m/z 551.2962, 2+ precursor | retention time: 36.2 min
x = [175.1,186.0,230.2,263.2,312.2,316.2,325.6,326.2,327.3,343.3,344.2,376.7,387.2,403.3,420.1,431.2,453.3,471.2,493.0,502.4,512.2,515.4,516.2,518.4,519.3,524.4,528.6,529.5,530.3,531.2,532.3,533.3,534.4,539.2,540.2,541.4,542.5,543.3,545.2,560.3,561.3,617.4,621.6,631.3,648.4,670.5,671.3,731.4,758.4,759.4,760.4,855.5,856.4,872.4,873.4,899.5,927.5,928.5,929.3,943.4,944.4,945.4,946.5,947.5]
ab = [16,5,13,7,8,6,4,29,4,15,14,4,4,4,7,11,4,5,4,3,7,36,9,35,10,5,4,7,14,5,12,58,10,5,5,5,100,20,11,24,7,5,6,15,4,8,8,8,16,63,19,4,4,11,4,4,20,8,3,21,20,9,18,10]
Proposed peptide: [+229.1629]-NSEAQPAR
Confidence: secure
PTMs: a TMT 6/10/11-plex tag on the N-terminus
Chemical formula: C42[13C]4H77N14[15N]O16
Intensity explained: 48%
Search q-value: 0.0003
Species: Homo sapiens
Stretches of unproven order: none
Fragment matches:
175.1	y1
316.2	a1
326.2	y3-NH3
343.3	y3
344.2	b1
403.3	a2
431.2	b2
453.3	y4-H2O
471.2	y4
532.3	a3
542.5	precursor-H2O²⁺
560.3	b3
561.3	b3 13C
631.3	b4
731.4	a5
758.4	y7
759.4	b5
760.4	b5 13C
856.4	b6
899.5	a7
927.5	b7
928.5	b7 13C

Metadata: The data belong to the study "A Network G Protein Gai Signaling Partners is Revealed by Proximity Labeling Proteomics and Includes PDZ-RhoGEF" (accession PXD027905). The biological material was derived from Homo sapiens. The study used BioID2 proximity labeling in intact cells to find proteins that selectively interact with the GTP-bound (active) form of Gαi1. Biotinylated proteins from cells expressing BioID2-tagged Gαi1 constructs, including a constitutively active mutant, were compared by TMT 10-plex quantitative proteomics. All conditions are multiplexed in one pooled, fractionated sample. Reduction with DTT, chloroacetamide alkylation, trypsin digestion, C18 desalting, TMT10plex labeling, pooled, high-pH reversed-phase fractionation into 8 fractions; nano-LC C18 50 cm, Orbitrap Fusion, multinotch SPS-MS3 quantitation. Protein cleavage by trypsin. Instrument: Orbitrap Fusion, CID. Low-resolution MS/MS; allow 0.5 m/z on fragment masses.